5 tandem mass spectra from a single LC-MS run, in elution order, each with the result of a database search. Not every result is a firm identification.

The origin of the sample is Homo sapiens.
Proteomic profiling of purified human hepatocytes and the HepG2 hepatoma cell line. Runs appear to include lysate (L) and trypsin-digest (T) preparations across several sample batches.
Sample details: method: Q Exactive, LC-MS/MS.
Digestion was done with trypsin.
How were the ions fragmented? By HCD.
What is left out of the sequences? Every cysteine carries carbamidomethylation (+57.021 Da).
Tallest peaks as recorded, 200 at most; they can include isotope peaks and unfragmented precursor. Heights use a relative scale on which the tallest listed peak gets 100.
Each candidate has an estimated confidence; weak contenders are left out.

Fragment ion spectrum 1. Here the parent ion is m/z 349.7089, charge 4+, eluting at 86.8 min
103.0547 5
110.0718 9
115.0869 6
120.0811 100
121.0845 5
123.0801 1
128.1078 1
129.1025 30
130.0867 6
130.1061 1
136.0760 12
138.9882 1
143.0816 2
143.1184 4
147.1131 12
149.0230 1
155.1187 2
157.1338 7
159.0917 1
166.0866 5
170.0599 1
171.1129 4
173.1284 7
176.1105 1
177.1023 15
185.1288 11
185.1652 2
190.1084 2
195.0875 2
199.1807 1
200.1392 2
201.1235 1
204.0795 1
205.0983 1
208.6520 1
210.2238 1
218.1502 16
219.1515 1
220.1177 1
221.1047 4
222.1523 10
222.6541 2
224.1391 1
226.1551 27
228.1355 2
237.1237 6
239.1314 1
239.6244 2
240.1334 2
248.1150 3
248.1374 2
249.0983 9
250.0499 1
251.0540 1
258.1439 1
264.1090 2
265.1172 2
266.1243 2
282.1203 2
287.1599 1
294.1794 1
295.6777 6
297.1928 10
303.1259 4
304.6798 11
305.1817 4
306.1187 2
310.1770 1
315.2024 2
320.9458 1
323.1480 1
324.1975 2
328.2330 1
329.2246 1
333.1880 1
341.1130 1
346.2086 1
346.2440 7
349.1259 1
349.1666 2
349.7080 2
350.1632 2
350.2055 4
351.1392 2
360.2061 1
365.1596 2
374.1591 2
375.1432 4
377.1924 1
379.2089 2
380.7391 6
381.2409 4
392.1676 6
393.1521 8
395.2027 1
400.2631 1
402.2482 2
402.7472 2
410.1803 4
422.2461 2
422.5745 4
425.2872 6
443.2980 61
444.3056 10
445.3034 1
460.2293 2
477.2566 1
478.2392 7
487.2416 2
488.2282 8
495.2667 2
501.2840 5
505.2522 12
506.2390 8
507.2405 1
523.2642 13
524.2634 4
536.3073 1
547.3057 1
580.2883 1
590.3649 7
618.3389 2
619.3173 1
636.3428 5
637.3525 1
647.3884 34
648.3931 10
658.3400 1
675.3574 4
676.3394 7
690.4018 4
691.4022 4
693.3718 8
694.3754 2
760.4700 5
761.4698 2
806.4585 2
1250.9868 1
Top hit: LQHGSILGFPKAK
Reliability: almost certain
Mods: none
Fragment annotation: 110.0718 immonium H | 120.0811 immonium F | 121.0845 immonium F iso1 | 129.1025 y1-H2O+ | 130.0867 y1-NH3+ | 130.1061 y1-H2O+ iso1 | 143.1184 int LG-CO | 147.1131 y1+ | 171.1129 int LG | 177.1023 int GF-CO | 190.1084 b3++ | 195.0875 int HG | 200.1392 y2-H2O+ | 201.1235 y2-NH3+ | 205.0983 int GF | 218.1502 y2+ | 219.1515 y2+ iso1 | 222.1523 y4++ | 222.6541 y4++ iso1 | 224.1391 b2-H2O+ | 226.1551 int PK | 240.1334 int GSI-H2O | 258.1439 int GSI | 264.1090 int HGS-H2O | 266.1243 int QH | 282.1203 int HGS | 297.1928 int PKA | 323.1480 int QHG | 324.1975 y6++ | 328.2330 y3-H2O+ | 346.2440 y3+ | 349.7080 parent++++ | 379.2089 b3+ | 380.7391 y7++ | 381.2409 y7++ iso1 | 395.2027 int HGSI | 410.1803 int QHGS | 425.2872 y4-H2O+ | 443.2980 y4+ | 444.3056 y4+ iso1 | 495.2667 a5+ | 505.2522 b5-H2O+ | 506.2390 b5-NH3+ | 507.2405 b5-NH3+ iso1 | 523.2642 b5+ | 524.2634 b5+ iso1 | 590.3649 y5+ | 618.3389 b6-H2O+ | 619.3173 b6-NH3+ | 636.3428 b6+ | 647.3884 y6+ | 648.3931 y6+ iso1 | 760.4700 y7+ | 761.4698 y7+ iso1 | 806.4585 b8+

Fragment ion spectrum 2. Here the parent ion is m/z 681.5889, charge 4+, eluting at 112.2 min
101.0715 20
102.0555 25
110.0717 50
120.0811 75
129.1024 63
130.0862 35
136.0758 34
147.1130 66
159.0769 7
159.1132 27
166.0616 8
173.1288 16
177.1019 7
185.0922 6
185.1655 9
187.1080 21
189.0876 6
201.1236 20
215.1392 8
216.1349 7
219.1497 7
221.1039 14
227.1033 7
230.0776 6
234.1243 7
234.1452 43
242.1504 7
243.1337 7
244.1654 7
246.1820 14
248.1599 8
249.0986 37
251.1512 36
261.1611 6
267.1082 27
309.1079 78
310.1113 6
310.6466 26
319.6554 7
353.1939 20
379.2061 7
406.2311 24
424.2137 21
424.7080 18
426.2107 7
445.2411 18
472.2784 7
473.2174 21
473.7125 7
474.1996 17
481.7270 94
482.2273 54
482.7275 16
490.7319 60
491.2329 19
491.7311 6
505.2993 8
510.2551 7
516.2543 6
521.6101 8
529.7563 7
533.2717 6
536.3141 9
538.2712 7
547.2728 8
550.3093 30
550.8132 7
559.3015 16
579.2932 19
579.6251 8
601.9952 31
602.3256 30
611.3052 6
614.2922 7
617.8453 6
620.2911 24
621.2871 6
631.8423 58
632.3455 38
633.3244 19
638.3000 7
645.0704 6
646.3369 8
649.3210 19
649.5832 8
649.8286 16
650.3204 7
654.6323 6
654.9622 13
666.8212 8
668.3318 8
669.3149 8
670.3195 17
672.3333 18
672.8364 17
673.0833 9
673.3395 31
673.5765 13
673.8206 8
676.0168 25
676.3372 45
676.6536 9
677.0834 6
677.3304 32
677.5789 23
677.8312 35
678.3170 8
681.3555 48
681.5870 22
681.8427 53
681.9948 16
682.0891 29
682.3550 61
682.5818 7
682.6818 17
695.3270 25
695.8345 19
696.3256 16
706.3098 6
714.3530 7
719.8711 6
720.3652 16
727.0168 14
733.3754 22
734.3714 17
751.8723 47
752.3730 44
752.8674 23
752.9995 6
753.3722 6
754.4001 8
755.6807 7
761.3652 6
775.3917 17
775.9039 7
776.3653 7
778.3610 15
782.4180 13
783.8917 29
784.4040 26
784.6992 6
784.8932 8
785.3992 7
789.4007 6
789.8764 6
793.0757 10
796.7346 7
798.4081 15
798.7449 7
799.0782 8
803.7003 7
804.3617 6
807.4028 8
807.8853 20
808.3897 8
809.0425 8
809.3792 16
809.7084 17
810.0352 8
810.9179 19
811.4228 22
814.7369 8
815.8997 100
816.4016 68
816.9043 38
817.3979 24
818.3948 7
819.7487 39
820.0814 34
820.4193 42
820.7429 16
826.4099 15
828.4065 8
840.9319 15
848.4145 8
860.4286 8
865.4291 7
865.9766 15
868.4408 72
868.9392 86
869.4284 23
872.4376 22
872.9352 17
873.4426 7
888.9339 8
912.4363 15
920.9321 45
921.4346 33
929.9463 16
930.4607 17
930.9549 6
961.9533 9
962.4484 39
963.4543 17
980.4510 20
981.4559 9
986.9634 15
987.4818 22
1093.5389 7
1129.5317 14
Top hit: EHSRQINDIQLSRDMTM(ox)FVTASK
Reliability: more likely than not
Other candidates: EHSRQINDIQLSRDM(ox)TMFVTASK [less likely]
From protein: Eukaryotic translation initiation factor 3 subunit I (EIF3I, Q13347)
Fragment annotation (top candidate): 101.0715 immonium Q | 102.0555 a1+ | 110.0717 immonium H | 120.0811 immonium F | 129.1024 y1-H2O+ | 130.0862 y1-NH3+ | 147.1130 y1+ | 159.0769 int AS | 173.1288 int LS-CO | 201.1236 int LS | 216.1349 y2-H2O+ | 230.0776 int ND | 234.1452 y2+ | 242.1504 int QI | 249.0986 b2-H2O+ | 267.1082 b2+ | 310.6466 b5-H2O++ | 319.6554 b5++ | 406.2311 y4+ | 424.2137 b7-H2O++ | 424.7080 b7-NH3++ | 481.7270 b8-H2O++ | 482.2273 b8-H2O++ iso1 | 482.7275 b8-H2O++ iso2 | 490.7319 b8++ | 491.2329 b8++ iso1 | 491.7311 b8++ iso2 | 505.2993 y5+ | 516.2543 y9++ | 538.2712 b9-H2O++ | 547.2728 b9++ | 611.3052 b10++ | 620.2911 b5-H2O+ | 638.3000 b5+ | 649.3210 y22++++ | 677.0834 parent-H2O++++ | 677.3304 parent-NH3++++ | 677.5789 parent-NH3++++ iso1 | 677.8312 parent-NH3++++ iso2 | 681.5870 parent++++ | 681.8427 parent++++ iso1 | 682.0891 parent++++ iso2 | 695.3270 y12++ | 695.8345 y12++ iso1 | 719.8711 y13-CH4SO++ | 733.3754 b6-H2O+ | 751.8723 y13++ | 752.3730 y13++ iso1 | 789.4007 b13++ | 815.8997 y14++ | 816.4016 y14++ iso1 | 816.9043 y14++ iso2 | 819.7487 y21+++ | 820.0814 y21+++ iso1 | 820.4193 y21+++ iso2 | 848.4145 b7-NH3+ | 865.4291 b7+ | 872.4376 y15++ | 872.9352 y15++ iso1 | 873.4426 y15++ iso2 | 912.4363 b15++ | 929.9463 y16++ | 962.4484 b8-H2O+ | 963.4543 b8-H2O+ iso1 | 980.4510 b8+ | 981.4559 b8+ iso1 | 986.9634 y17++ | 1093.5389 b9+

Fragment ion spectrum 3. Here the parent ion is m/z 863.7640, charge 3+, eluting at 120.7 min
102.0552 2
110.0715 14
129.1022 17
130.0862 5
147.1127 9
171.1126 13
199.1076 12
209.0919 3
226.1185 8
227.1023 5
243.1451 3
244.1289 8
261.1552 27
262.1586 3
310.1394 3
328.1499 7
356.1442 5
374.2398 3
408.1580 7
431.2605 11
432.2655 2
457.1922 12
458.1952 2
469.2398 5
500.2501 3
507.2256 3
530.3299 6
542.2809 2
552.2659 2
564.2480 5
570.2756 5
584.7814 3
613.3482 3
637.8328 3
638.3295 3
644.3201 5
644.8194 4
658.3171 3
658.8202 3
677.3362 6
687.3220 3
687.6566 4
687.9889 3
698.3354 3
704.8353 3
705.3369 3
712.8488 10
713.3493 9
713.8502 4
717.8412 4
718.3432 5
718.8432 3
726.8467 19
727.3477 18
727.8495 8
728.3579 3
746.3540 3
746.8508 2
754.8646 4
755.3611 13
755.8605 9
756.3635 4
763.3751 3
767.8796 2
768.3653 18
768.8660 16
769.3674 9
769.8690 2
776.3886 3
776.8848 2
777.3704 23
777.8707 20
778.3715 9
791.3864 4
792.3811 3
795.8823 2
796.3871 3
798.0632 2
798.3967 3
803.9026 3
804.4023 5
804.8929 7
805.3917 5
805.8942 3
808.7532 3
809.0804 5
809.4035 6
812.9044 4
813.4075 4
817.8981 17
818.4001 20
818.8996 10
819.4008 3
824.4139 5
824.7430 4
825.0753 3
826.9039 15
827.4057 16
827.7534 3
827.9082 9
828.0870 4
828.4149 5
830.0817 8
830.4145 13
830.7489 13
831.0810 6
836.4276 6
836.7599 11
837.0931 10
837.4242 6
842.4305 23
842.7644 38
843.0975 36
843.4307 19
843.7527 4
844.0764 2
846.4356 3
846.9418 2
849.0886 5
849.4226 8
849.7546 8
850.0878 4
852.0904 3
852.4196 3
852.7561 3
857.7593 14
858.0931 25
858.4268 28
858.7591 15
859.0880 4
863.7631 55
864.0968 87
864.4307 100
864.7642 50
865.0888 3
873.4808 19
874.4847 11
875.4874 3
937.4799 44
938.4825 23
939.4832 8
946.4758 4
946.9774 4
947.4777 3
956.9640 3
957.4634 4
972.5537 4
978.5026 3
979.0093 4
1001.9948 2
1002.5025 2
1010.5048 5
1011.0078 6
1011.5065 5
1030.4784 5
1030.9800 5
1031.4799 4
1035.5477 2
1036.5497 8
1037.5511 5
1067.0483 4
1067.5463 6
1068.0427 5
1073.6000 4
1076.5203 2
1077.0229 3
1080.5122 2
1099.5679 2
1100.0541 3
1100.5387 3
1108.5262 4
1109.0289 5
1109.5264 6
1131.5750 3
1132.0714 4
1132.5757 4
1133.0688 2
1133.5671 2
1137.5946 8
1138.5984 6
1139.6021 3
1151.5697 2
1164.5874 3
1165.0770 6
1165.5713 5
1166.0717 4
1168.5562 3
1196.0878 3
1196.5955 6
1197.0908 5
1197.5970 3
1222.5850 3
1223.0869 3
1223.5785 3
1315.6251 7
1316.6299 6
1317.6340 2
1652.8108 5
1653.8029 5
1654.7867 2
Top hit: TPEELQAERNFHTVPYM(ox)VGINK
Reliability: almost certain
Mods: oxidation on M17; From protein: Liver carboxylesterase 1 (CES1, P23141)
Fragment annotation: 102.0552 immonium E | 110.0715 immonium H | 129.1022 y1-H2O+ | 130.0862 y1-NH3+ | 147.1127 y1+ | 171.1126 a2+ | 199.1076 b2+ | 209.0919 int PE-H2O | 227.1023 int PE | 243.1451 y2-H2O+ | 244.1289 y2-NH3+ | 261.1552 y2+ | 262.1586 y2+ iso1 | 310.1394 b3-H2O+ | 328.1499 b3+ | 356.1442 int PEE | 374.2398 y3+ | 408.1580 int PYM(ox) | 431.2605 y4+ | 432.2655 y4+ iso1 | 457.1922 b4+ | 458.1952 b4+ iso1 | 469.2398 y8++ | 507.2256 int VPYM(ox) | 530.3299 y5+ | 542.2809 a5+ | 552.2659 b5-H2O+ | 564.2480 int PYM(ox)VG | 570.2756 b5+ | 584.7814 b10++ | 637.8328 y11++ | 638.3295 y11++ iso1 | 658.3171 b11++ | 658.8202 b11++ iso1 | 677.3362 int PYM(ox)VGI | 698.3354 b6+ | 717.8412 b12-H2O++ | 718.3432 b12-H2O++ iso1 | 718.8432 b12-H2O++ iso2 | 726.8467 b12++ | 727.3477 b12++ iso1 | 727.8495 b12++ iso2 | 728.3579 b12++ iso3 | 768.3653 b13-H2O++ | 768.8660 b13-H2O++ iso1 | 769.3674 b13-H2O++ iso2 | 769.8690 b13-H2O++ iso3 | 777.3704 b13++ | 777.8707 b13++ iso1 | 778.3715 b13++ iso2 | 817.8981 b14-H2O++ | 818.4001 b14-H2O++ iso1 | 818.8996 b14-H2O++ iso2 | 819.4008 b14-H2O++ iso3 | 826.9039 b14++ | 827.4057 b14++ iso1 | 827.9082 b14++ iso2 | 828.4149 b14++ iso3 | 830.0817 y21+++ | 830.4145 y21+++ iso1 | 830.7489 y21+++ iso2 | 831.0810 y21+++ iso3 | 842.4305 parent-CH4SO+++ | 842.7644 parent-CH4SO+++ iso1 | 843.0975 parent-CH4SO+++ iso2 | 843.4307 parent-CH4SO+++ iso3 | 846.4356 y14++ | 846.9418 y14++ iso1 | 857.7593 parent-H2O+++ | 858.0931 parent-NH3+++ | 858.4268 parent-NH3+++ iso1 | 858.7591 parent-NH3+++ iso2 | 859.0880 parent-NH3+++ iso3 | 863.7631 parent+++ | 864.0968 parent+++ iso1 | 864.4307 parent+++ iso2 | 864.7642 parent+++ iso3 | 873.4808 y8-CH4SO+ | 874.4847 y8-CH4SO+ iso1 | 875.4874 y8-CH4SO+ iso2 | 937.4799 y8+ | 938.4825 y8+ iso1 | 939.4832 y8+ iso2 | 946.4758 y16++ | 946.9774 y16++ iso1 | 947.4777 y16++ iso2 | 956.9640 b16++ | 957.4634 b16++ iso1 | 972.5537 y9-CH4SO+ | 978.5026 y17-CH4SO++ | 979.0093 y17-CH4SO++ iso1 | 1001.9948 y17-NH3++ | 1002.5025 y17-NH3++ iso1 | 1010.5048 y17++ | 1011.0078 y17++ iso1 | 1011.5065 y17++ iso2 | 1030.4784 b17++ | 1030.9800 b17++ iso1 | 1031.4799 b17++ iso2 | 1036.5497 y9+ | 1037.5511 y9+ iso1 | 1067.0483 y18++ | 1067.5463 y18++ iso1 | 1068.0427 y18++ iso2 | 1073.6000 y10-CH4SO+ | 1099.5679 y19-CH4SO++ | 1108.5262 b19++ | 1109.0289 b19++ iso1 | 1109.5264 b19++ iso2 | 1131.5750 y19++ | 1132.0714 y19++ iso1 | 1132.5757 y19++ iso2 | 1133.0688 y19++ iso3 | 1137.5946 y10+ | 1138.5984 y10+ iso1 | 1139.6021 y10+ iso2 | 1165.0770 b20++ | 1165.5713 b20++ iso1 | 1166.0717 b20++ iso2 | 1168.5562 b10+ | 1196.0878 y20++ | 1196.5955 y20++ iso1 | 1197.0908 y20++ iso2 | 1197.5970 y20++ iso3 | 1315.6251 b11+ | 1316.6299 b11+ iso1 | 1317.6340 b11+ iso2 | 1652.8108 b14+ | 1653.8029 b14+ iso1

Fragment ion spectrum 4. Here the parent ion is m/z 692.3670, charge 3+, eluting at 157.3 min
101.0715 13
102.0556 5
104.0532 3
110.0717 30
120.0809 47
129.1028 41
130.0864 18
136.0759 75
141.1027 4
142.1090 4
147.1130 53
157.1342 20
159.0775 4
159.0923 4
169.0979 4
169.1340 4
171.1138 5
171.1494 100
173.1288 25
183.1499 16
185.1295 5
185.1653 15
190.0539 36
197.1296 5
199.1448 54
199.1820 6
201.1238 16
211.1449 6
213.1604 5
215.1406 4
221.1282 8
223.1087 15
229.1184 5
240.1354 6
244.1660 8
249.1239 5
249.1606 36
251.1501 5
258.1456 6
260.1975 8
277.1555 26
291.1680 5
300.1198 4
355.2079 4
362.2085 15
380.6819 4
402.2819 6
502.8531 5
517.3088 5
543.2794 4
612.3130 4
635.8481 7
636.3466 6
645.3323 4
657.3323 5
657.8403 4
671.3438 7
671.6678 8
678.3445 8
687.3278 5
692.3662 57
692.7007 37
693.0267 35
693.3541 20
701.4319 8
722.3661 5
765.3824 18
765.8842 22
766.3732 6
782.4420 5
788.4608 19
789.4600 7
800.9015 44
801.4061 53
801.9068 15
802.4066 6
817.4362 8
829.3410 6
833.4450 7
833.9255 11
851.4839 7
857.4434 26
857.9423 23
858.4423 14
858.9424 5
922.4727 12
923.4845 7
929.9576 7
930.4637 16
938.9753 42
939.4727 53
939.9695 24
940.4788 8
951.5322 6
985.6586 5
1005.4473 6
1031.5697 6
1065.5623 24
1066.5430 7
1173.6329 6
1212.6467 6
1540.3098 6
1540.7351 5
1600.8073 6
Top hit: VVYLASETFNYSAIDRVK
Reliability: almost certain
Mods: none; From protein: Phosphatidylinositol 4-kinase type 2-alpha (PI4K2A, Q9BTU6)
Fragment annotation: 102.0556 immonium E | 120.0809 immonium F | 129.1028 y1-H2O+ | 130.0864 y1-NH3+ | 136.0759 immonium Y | 147.1130 y1+ | 157.1342 int LA-CO | 159.0775 int AS | 171.1494 a2+ | 185.1295 int LA | 199.1448 b2+ | 201.1238 int ID-CO | 221.1282 int TF-CO | 229.1184 int ID | 249.1239 int TF | 249.1606 int YL-CO | 277.1555 int YL | 362.2085 b3+ | 402.2819 y3+ | 517.3088 y4+ | 692.3662 parent+++ | 692.7007 parent+++ iso1 | 701.4319 y6+ | 765.3824 y13++ | 765.8842 y13++ iso1 | 788.4608 y7+ | 789.4600 y7+ iso1 | 800.9015 y14++ | 801.4061 y14++ iso1 | 801.9068 y14++ iso2 | 802.4066 y14++ iso3 | 857.4434 y15++ | 857.9423 y15++ iso1 | 858.4423 y15++ iso2 | 858.9424 y15++ iso3 | 930.4637 y16-NH3++ | 938.9753 y16++ | 939.4727 y16++ iso1 | 939.9695 y16++ iso2 | 940.4788 y16++ iso3 | 951.5322 y8+ | 1065.5623 y9+ | 1212.6467 y10+ | 1600.8073 y14+

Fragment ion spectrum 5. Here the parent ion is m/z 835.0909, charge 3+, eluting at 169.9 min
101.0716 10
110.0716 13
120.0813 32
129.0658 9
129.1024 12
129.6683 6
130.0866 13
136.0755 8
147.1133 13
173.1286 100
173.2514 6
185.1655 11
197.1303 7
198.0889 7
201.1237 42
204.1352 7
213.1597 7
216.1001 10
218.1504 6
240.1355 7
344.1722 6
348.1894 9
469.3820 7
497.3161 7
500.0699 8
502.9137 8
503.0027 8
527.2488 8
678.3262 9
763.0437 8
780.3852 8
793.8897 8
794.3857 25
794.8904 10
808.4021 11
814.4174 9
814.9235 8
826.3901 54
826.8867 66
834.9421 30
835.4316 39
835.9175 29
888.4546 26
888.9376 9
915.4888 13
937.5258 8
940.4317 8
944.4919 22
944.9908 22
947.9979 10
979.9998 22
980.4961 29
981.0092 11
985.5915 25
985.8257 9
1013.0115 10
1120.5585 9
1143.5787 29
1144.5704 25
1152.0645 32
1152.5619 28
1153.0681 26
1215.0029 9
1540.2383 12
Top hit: TVNTEALM(ox)TVFHPQNLETLNSK
Reliability: highly likely
Mods: oxidation on M8; From protein: TBC1 domain family member 8B (TBC1D8B, Q0IIM8)
Fragment annotation: 101.0716 immonium Q | 110.0716 immonium H | 120.0813 immonium F | 129.1024 y1-H2O+ | 130.0866 y1-NH3+ | 147.1133 y1+ | 173.1286 a2+ | 201.1237 b2+ | 348.1894 y3+ | 527.2488 b5-H2O+ | 814.4174 y14++ | 814.9235 y14++ iso1 | 944.4919 y16++ | 944.9908 y16++ iso1 | 947.9979 y17-CH4SO++ | 979.9998 y17++ | 980.4961 y17++ iso1 | 1143.5787 y10+ | 1152.0645 y20++ | 1152.5619 y20++ iso1 | 1153.0681 y20++ iso2